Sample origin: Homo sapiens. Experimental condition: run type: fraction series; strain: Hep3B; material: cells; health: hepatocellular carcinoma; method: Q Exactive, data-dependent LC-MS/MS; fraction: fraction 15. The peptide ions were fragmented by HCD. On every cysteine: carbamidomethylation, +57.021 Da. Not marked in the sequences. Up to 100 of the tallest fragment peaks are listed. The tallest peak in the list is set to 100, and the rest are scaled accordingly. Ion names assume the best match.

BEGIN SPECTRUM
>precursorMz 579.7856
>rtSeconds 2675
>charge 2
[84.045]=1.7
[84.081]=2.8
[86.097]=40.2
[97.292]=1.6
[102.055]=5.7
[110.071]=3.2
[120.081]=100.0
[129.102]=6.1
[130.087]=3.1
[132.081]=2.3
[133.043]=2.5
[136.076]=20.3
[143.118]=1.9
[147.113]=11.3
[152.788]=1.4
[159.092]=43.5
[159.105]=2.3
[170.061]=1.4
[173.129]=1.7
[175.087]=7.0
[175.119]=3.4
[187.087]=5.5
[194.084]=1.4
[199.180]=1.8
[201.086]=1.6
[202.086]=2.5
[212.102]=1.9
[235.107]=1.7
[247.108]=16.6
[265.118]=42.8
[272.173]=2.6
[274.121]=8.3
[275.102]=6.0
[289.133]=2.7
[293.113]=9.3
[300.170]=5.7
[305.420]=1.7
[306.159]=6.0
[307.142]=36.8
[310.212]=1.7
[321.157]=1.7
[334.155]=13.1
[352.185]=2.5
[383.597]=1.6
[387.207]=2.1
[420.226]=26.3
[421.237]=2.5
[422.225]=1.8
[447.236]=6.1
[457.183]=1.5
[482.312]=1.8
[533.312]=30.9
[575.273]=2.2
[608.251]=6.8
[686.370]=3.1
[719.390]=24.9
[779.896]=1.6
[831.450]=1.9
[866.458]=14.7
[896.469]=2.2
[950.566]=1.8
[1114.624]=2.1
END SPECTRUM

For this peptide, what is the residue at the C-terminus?
K (lysine).

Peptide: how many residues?
Residue count: 8.

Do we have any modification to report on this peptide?
No, none.

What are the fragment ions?
y1+: 147.113
y2+: 307.142
y3+: 420.226
y4+: 533.312
y5+: 719.390
y6+: 866.458
b2+: 293.113
y1-H2O+: 129.102
y1-NH3+: 130.087
y2-H2O+: 289.133
b2-H2O+: 275.102
b4-H2O+: 608.251
a1+: 102.055
a2+: 265.118
internal LC: 274.121
internal WL: 300.170
internal FW-CO: 306.159
internal FW: 334.155
internal LLC: 387.207
internal FWL: 447.236
imm(E-H2O): 84.045
imm(K-NH3): 84.081
imm(L/I): 86.097
imm(F): 120.081
imm(C(cam)): 133.043
imm(Y): 136.076
imm(W): 159.092

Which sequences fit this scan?
EYFWLLCK
Certainty: secure, 99%

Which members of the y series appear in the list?
y1, y2, y3, y4, y5 and y6.

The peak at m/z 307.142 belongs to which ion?
The ion y2+ gives the peak at m/z 307.142; it corresponds to the last 2 residues (CK), charge 1+.

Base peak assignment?
Peak m/z 120.081 -> imm(F): the immonium ion of phenylalanine.